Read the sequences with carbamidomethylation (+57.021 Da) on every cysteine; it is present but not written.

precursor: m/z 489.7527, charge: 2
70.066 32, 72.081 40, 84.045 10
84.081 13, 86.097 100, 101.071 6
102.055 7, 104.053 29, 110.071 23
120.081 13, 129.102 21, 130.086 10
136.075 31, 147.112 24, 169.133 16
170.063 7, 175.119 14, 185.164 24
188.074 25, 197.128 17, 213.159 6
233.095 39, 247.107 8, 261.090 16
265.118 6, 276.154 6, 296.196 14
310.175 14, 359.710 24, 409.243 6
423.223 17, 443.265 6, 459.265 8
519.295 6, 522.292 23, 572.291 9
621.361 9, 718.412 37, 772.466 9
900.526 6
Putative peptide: MEPVVFEK [secure, 99%]
Molecular formula: C45H71N9O13S; Monoisotopic mass: 977.4892 Da; Explained intensity: 58%; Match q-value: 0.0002; Protein's organism: Mus musculus; Observed mass: 977.491 Da
Interpreted peaks:
70.066 32 (P immonium), 72.081 40 (V immonium), 84.045 10 (E-H2O immonium)
84.081 13 (K-NH3 immonium), 86.097 100 (?), 101.071 6 (?)
102.055 7 (E immonium), 104.053 29 (M immonium), 110.071 23 (?)
120.081 13 (F immonium), 129.102 21 (y1-H2O), 130.086 10 (y1-NH3)
136.075 31 (?), 147.112 24 (y1), 169.133 16 (internal PV-CO)
170.063 7 (?), 175.119 14 (?), 185.164 24 (?)
188.074 25 (?), 197.128 17 (internal PV), 213.159 6 (?)
233.095 39 (a2), 247.107 8 (?), 261.090 16 (b2)
265.118 6 (?), 276.154 6 (y2), 296.196 14 (internal PVV)
310.175 14 (?), 359.710 24 (y6^2), 409.243 6 (?)
423.223 17 (y3), 443.265 6 (internal PVVF), 459.265 8 (?)
519.295 6 (?), 522.292 23 (y4), 572.291 9 (?)
621.361 9 (y5), 718.412 37 (y6), 772.466 9 (?)
900.526 6 (?)

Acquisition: Sample from Mus musculus. Conditions of this sample: material: whole brain; genotype: microglia-specific Grb2 knockout (Cx3cr1-Cre Grb2 fl/fl); health: hydrocephalus. Enzyme used for proteolysis: trypsin. Instrument: Q Exactive Plus (fragmentation by HCD).